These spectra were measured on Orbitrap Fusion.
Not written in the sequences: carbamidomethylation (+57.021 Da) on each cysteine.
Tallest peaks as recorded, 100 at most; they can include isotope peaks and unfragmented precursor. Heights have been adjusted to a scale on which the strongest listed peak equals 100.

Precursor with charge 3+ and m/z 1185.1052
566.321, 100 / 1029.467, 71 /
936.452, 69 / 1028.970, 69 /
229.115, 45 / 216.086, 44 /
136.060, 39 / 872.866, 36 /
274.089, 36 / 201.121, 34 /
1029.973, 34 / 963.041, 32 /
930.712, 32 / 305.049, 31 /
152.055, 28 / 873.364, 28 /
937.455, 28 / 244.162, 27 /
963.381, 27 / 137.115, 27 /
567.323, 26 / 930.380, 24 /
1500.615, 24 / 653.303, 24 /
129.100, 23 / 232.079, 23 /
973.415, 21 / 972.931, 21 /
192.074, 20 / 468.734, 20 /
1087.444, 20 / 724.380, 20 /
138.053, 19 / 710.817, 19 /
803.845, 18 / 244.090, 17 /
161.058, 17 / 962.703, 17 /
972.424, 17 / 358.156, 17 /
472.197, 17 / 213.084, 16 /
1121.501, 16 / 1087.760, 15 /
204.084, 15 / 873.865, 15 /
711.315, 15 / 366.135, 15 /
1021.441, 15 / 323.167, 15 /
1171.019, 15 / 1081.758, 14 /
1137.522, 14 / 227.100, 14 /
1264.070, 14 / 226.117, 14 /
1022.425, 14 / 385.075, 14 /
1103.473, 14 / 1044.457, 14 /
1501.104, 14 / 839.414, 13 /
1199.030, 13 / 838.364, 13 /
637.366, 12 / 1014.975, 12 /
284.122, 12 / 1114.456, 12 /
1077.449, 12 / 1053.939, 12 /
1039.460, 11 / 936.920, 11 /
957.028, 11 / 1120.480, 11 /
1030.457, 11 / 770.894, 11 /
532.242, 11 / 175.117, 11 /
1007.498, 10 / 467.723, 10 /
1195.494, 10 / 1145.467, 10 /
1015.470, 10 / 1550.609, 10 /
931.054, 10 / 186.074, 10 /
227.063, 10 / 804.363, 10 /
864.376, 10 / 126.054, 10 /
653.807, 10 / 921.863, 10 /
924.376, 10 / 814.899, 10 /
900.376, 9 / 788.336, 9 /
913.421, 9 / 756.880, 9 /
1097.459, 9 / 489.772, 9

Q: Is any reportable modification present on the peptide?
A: Yes, report phosphorylation on S9, phosphorylation on S15 and phosphorylation on S16.

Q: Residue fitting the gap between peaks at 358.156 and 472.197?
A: Delta = 114.041; match: asparagine (N) (residue mass 114.043).

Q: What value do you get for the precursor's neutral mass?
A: Using (m/z − 1.00728) × 3, the mass is 3552.294 Da.

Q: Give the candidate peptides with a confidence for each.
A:
1. VEENPDADS[+79.9663]DFDAKS[+79.9663]S[+79.9663]ADDEIEETRVNCR: 0.99

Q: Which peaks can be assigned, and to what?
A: y1 (175.117), a2 (201.121), b2 (229.115), b3 (358.156), y7 2+ (467.723), b4 (472.197), y8 2+ (532.242), y10 2+ (653.303), y10 2+ M+1 (653.807), y11 2+ (710.817), y11 2+ M+1 (711.315), y13 2+ (803.845), y14-H3PO4 2+ (838.364), y15-H3PO4 2+ (921.863)

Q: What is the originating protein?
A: Nuclear speckle splicing regulatory protein 1 (NSRP1, Q9H0G5), residues 240 to 268.

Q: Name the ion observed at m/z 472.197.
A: The annotation at m/z 472.197 is b4, which stands for the first 4 residues (VEEN), charge 1+.